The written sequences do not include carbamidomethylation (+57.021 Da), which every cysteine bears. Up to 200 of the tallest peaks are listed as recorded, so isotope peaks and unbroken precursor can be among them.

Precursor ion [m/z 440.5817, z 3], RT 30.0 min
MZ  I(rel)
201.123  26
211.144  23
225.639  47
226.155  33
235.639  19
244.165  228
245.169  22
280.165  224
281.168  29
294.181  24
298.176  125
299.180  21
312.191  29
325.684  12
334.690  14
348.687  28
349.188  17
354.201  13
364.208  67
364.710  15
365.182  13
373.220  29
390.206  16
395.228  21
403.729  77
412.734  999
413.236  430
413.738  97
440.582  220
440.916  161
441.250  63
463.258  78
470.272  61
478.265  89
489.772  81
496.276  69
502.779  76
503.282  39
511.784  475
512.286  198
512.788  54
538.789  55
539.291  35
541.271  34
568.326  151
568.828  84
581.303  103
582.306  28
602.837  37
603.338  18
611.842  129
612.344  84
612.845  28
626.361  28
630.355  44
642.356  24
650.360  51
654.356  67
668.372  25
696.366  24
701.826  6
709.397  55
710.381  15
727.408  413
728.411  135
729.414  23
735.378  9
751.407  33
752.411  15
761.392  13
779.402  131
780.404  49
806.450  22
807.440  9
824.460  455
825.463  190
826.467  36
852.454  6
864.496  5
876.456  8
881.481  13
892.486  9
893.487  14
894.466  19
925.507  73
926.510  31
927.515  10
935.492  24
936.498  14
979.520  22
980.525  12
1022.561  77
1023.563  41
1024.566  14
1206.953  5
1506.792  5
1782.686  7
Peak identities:
- internal SL, 201.123
- internal LP, 211.144
- y2-H2O, 226.155
- y2, 244.165
- y2 13C, 245.169
- b3-H2O, 280.165
- b3-H2O 13C, 281.168
- internal LPT-H2O, 294.181
- b3, 298.176
- b3 13C, 299.180
- internal LPT, 312.191
- y6(2+), 364.208
- y6(2+) 13C, 364.710
- b4, 395.228
- y7-H2O(2+), 403.729
- y7(2+), 412.734
- y7(2+) 13C, 413.236
- y7(2+) 13C2, 413.738
- parent(3+), 440.582
- parent(3+) 13C, 440.916
- parent(3+) 13C2, 441.250
- y8(2+), 463.258
- b5-H2O, 478.265
- b5, 496.276
- y9-H2O(2+), 502.779
- y9-H2O(2+) 13C, 503.282
- y9(2+), 511.784
- y9(2+) 13C, 512.286
- y9(2+) 13C2, 512.788
- b10(2+), 538.789
- b10(2+) 13C, 539.291
- y10(2+), 568.326
- y10(2+) 13C, 568.828
- internal PPTRE, 581.303
- internal PPTRE 13C, 582.306
- y11-H2O(2+), 602.837
- y11-H2O(2+) 13C, 603.338
- y11(2+), 611.842
- y11(2+) 13C, 612.344
- y11(2+) 13C2, 612.845
- y5, 630.355
- internal PTPPTR, 650.360
- y6-H2O, 709.397
- y6-NH3, 710.381
- y6, 727.408
- y6 13C, 728.411
- y6 13C2, 729.414
- y7-H2O, 806.450
- y7-NH3, 807.440
- y7, 824.460
- y7 13C, 825.463
- y7 13C2, 826.467
- y8, 925.507
- y8 13C, 926.510
- y8 13C2, 927.515
- y9, 1022.561
- y9 13C, 1023.563
- y9 13C2, 1024.566
Interpretation: PSLPTPPTREPK
Estimated confidence: 0.99
Error: -0.9 ppm
Intensity explained: 87%
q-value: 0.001
Source protein: Microtubule-associated protein tau (MAPT, P10636)
Protein's organism: Homo sapiens
Measured neutral mass: 1318.723 Da
Specificity: one end was not made by the enzyme

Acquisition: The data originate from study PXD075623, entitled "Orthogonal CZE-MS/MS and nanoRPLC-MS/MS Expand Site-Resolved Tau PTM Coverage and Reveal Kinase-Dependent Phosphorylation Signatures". organism=Homo sapiens. Sample conditions: material: recombinant tau protein; treatment: GSK3β in vitro phosphorylation; tau isoform: 2N4R. The peptides result from digestion with trypsin. Peptides were fragmented with HCD and the spectra were recorded on Orbitrap Exploris 480.